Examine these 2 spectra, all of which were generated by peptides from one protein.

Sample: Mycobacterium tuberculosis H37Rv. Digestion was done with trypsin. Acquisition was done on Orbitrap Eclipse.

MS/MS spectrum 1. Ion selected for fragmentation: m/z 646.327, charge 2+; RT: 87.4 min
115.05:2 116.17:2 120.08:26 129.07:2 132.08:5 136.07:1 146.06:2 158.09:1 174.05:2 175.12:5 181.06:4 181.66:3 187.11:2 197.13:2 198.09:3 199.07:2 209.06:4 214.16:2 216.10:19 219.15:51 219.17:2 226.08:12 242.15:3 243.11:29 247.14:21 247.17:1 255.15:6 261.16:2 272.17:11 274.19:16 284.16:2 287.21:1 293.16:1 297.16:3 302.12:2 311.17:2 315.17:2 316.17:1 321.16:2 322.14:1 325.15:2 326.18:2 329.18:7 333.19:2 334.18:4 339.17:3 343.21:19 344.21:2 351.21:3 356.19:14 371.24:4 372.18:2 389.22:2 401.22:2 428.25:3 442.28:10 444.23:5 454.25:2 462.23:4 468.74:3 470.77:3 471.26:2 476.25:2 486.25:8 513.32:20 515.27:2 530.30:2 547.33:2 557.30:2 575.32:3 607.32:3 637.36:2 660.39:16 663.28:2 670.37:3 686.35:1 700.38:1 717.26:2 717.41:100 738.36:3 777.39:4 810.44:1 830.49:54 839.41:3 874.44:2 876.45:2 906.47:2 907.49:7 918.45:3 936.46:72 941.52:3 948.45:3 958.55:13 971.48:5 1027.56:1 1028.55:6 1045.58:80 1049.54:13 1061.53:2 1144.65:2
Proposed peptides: {"NQLPTMFADVR": "high, 99%"}
Peak identities: y8 936.46, b2 243.11, imm. F 120.08, y2 274.19, b3 356.19, y9 1049.54, b2-NH3 226.08, y1 175.12, b3-NH3 339.17, y8-H2O 918.45, y8^2 468.74, y6 738.36, y7 839.41, y5 607.32, int(PTMFAD) 663.28, y3 389.22, y1-NH3 158.09
Probably mixed in: FVSQLGFAVAPR [z=2] - b2 247.14, y2 272.17, b3 334.18, y3 343.21, y4 442.28, b4 462.23, y5 513.32, b5 575.32, y6 660.39, y7 717.41, y8 830.49, y9 958.55, y10 1045.58, y11 1144.65

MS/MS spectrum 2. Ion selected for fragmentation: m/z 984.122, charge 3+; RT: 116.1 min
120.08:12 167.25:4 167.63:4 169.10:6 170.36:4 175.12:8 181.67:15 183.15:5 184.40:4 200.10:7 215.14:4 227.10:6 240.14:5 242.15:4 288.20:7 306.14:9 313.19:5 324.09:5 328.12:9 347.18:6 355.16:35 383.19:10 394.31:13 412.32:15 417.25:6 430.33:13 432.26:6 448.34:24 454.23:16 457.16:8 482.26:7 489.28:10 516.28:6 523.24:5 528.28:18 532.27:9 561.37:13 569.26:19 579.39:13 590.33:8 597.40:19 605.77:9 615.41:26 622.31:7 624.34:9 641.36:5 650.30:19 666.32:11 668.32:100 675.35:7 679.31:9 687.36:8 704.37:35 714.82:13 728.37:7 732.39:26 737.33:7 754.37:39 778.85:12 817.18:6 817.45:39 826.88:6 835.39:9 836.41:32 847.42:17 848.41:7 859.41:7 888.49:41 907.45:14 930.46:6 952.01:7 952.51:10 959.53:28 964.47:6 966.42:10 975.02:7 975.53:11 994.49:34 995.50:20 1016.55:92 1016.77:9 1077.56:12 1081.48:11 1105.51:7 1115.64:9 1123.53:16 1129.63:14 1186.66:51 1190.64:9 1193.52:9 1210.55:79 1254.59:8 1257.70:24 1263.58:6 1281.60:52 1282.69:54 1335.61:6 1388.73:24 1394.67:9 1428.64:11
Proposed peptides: {"ERELPEPDDEFAQLASEFDSIDELR": "high, 99%"}
Peak identities: y10 1210.55, y11 1281.60, b6 754.37, y8 994.49, y6 732.39, b4 528.28, y7 847.42, y9 1123.53, b12^2 714.82, imm. F 120.08, b13^2 778.85, b9 1081.48, b12 1428.64, b14^2 835.39, b10^2 605.77, b11^2 679.31, b10-NH3 1193.52, y4 532.27, y12 1394.67, int(EPDD) 457.16, y1 175.12, y2 288.20, y9-H2O 1105.51, b6-NH3 737.33, y3 417.25, y11-H2O 1263.58, b14-NH3^2 826.88
Probably mixed in: VDPAADPAVAGLLGC[+57.0215]GVMAGLGAAINTGGVTR [z=3] - b4 383.19, y4 432.26, b5 454.23, y5 489.28, b6 569.26, y6 590.33, y7 704.37, y8 817.45, b9 836.41, y9 888.49, b10 907.45, y10 959.53, y11 1016.55, b12 1077.56, y13 1186.66, b13 1190.64, y14 1257.70, y15 1388.73

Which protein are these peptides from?
Trigger factor (tig, P9WG55).

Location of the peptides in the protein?
ERELPEPDDEFAQLASEFDSIDELR (239-263), NQLPTMFADVR (399-409).

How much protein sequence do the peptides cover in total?
Covered: 36 of 466 residues = 8%.